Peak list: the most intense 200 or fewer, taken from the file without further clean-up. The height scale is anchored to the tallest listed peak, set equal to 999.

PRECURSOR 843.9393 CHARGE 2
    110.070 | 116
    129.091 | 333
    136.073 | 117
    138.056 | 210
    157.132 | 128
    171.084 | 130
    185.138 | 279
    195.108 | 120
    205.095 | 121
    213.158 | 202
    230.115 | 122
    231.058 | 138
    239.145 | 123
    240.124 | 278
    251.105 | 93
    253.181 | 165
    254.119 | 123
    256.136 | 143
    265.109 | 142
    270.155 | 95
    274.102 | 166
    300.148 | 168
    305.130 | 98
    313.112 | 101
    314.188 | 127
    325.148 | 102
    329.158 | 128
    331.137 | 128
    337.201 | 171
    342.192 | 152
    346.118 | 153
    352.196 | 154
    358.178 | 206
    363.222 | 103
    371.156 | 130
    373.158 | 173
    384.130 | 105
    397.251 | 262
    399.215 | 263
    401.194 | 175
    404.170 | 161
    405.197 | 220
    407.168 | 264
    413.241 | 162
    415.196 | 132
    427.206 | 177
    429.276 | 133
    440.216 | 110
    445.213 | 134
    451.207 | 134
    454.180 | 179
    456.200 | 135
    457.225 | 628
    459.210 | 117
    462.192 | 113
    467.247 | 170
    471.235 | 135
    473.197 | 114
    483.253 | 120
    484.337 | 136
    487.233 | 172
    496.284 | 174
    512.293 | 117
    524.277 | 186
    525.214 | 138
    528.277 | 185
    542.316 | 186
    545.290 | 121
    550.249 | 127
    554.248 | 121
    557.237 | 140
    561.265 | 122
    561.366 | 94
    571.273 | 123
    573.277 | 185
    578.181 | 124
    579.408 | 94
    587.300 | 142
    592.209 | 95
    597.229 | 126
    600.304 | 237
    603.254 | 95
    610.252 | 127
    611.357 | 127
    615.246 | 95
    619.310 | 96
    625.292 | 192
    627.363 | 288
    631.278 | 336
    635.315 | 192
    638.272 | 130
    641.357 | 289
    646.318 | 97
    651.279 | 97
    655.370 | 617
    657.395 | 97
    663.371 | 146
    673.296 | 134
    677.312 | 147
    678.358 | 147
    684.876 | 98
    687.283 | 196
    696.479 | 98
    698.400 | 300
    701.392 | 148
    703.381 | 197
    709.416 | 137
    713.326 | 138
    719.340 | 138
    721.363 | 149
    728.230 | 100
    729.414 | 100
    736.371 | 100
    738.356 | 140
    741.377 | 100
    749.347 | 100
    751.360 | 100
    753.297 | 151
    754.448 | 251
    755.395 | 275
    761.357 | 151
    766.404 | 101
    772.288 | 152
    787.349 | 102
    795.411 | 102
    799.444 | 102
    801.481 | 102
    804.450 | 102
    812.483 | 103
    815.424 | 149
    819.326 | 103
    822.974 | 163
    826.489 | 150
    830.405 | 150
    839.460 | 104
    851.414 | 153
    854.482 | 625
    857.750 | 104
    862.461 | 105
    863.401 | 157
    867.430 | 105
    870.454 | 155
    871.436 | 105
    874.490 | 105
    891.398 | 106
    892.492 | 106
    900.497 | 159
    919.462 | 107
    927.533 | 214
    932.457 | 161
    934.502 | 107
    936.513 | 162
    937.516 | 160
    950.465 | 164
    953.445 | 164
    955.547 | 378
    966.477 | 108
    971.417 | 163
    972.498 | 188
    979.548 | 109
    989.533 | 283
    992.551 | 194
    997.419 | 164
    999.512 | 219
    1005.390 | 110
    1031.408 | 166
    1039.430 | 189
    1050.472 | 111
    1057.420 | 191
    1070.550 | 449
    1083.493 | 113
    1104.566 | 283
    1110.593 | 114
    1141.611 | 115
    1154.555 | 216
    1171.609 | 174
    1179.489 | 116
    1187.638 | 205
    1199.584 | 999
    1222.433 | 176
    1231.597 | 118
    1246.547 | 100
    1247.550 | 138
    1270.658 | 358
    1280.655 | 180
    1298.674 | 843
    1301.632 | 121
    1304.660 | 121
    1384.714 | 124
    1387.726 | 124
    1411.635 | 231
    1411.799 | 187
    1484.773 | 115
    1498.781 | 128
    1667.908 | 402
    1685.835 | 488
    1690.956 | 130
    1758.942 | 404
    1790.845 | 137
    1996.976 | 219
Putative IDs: {"LRLDEAGVTDEVLDAA": "99%"}
Mods: none
Theoretical neutral mass: 1685.8472 Da
Precursor error: +10.0 ppm
Backbone bonds with an ion: 10 of 15
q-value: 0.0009
Precursor neutral mass: 1685.864 Da
Stretches of unproven order: L1-E5, D14-A15
Marked peaks: b11 1199.584 | b12 1298.674 | b8 854.482 | b10 1070.550 | b9 955.547 | b6 698.400 | b5 627.363 | b7 755.395 | b11^2 600.304 | a9 927.533 | b13 1411.799 | b12-H2O 1280.655 | a11 1171.609 | y9 932.457 | a8 826.489 | b7-NH3 738.356 | b15^2 799.444

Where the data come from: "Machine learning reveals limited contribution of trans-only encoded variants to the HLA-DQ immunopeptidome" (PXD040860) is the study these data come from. The material is from Homo sapiens. The sample: run type: fraction series; strain: IHW09063; material: HLA-homozygous B lymphoblastoid cells; medium: RPMI with 15% fetal bovine serum and sodium pyruvate; extract: HLA-DQ-bound peptides (SPVL3 antibody affinity eluate); fraction: RP-HPLC fraction 23. Was there a digestion step? No, the peptides were measured without protease treatment. For these measurements the instrument was TripleTOF 5600.